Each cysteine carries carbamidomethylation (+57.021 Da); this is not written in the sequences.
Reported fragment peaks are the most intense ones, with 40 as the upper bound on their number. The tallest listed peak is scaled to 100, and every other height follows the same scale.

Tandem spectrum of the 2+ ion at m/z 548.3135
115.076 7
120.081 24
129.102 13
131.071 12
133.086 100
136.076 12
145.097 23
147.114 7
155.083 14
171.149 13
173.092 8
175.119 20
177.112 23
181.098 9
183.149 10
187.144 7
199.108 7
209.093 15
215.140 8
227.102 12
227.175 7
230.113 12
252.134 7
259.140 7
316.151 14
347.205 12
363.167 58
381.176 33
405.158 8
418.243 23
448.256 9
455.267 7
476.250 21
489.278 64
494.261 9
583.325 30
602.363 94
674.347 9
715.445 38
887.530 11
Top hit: (-17.03)-QPATLLAAATR (near certain)
Modifications: cyclisation to pyroglutamate on the N-terminus
Formula: C48H82N14O15
Calculated monoisotopic mass: 1094.6084 Da
Bond coverage: 7 of 10
Measured neutral mass: 1094.612 Da
Assignments:
int AT-CO 145.097
int AT-H2O 155.083
int AT 173.092
y_1+ 175.119
a_2+ 181.098
int TL-CO 187.144
b_2+ 209.093
int TL 215.140
int LL 227.175
a_3+ 252.134
y_2-NH3+ 259.140
y_3+ 347.205
b_4-H2O+ 363.167
b_4+ 381.176
y_4+ 418.243
b_5-H2O+ 476.250
y_5+ 489.278
b_5+ 494.261
y_6+ 602.363
y_7+ 715.445
y_9+ 887.530

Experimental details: Protease for the digest: trypsin. Precursors were fragmented using HCD; instrument: Orbitrap Exploris 240.